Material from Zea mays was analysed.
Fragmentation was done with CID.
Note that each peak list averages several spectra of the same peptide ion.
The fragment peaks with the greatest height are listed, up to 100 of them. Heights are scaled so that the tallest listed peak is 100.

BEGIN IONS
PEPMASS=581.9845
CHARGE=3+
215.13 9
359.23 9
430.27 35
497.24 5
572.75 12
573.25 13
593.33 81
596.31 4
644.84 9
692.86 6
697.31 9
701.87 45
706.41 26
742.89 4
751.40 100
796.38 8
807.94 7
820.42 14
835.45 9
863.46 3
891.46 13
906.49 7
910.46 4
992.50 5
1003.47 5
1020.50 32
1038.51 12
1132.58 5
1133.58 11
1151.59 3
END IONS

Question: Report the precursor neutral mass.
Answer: 1742.932 Da. Working: subtract the proton mass 1.00728 from the m/z, then multiply by 3.

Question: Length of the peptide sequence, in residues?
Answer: Length: 15 residues.

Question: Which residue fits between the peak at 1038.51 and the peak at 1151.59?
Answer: With a residue mass of 113.08, leucine or isoleucine (L/I) matches the gap of 113.08.

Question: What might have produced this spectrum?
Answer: EIVNRPEAEIYAALR (confident, 99%)

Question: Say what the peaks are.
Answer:
751.40 y13^2+
593.33 y5
701.87 y12^2+
430.27 y4
1020.50 b9-H2O
706.41 y6
820.42 b7-H2O
891.46 b8-H2O
1038.51 b9
1133.58 b10-H2O
359.23 y3
644.84 y11^2+
835.45 y7
215.13 a2
906.49 y8
807.94 y14^2+
692.86 y12-H2O^2+
1132.58 y10
497.24 internal-NRPE
742.89 y13-NH3^2+
1151.59 b10

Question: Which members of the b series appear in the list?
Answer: b9 and b10.

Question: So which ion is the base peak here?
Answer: For m/z 751.40, the assignment is y13^2+: the last 13 residues (VNRPEAEIYAALR), charge 2+.

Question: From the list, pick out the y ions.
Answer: y3, y4, y5, y6, y7, y8, y10, y11, y12, y13 and y14.

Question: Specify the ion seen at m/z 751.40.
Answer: m/z 751.40 is identified as y13^2+, representing the last 13 residues (VNRPEAEIYAALR), charge 2+.